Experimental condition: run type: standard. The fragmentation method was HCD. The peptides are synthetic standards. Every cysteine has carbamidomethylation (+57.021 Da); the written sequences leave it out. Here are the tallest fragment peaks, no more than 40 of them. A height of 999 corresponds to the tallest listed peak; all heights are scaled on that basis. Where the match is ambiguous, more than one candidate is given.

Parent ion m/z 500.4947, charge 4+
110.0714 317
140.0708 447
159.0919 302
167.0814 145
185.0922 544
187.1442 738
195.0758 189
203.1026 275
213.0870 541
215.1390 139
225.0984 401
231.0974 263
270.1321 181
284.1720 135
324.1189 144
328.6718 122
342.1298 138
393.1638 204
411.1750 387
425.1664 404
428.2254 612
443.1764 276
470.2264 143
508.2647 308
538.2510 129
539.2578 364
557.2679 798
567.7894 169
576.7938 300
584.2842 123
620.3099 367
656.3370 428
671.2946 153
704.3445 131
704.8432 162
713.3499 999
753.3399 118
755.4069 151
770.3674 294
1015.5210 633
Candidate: ETETIWSHPYVVEGSHK [very strong]
Error: +0.7 ppm
Share of listed intensity explained: 76%
Bonds covered: 10 of 16
Neutral mass: 1997.950 Da
Residues whose order the peaks leave open: E1-T2, E3-I5, P9-Y10, G14-S15, H16-K17
Explained peaks: 110.0714 (immonium H), 159.0919 (immonium W), 187.1442 (int. TI-CO), 203.1026 (a(2)), 213.0870 (b(2)-H2O), 215.1390 (int. TI), 225.0984 (int. SH), 231.0974 (b(2)), 270.1321 (y(5)-H2O(2+)), 284.1720 (y(2)), 328.6718 (y(6)(2+)), 342.1298 (b(3)-H2O), 411.1750 (int. WSH), 428.2254 (y(4)), 443.1764 (b(4)-H2O), 508.2647 (y(9)(2+)), 539.2578 (y(5)-H2O), 557.2679 (y(5)), 567.7894 (y(10)-H2O(2+)), 576.7938 (y(10)(2+)), 620.3099 (y(11)(2+)), 656.3370 (y(6)), 704.3445 (y(12)-H2O(2+)), 704.8432 (y(12)-NH3(2+)), 713.3499 (y(12)(2+)), 755.4069 (y(7)), 1015.5210 (y(9))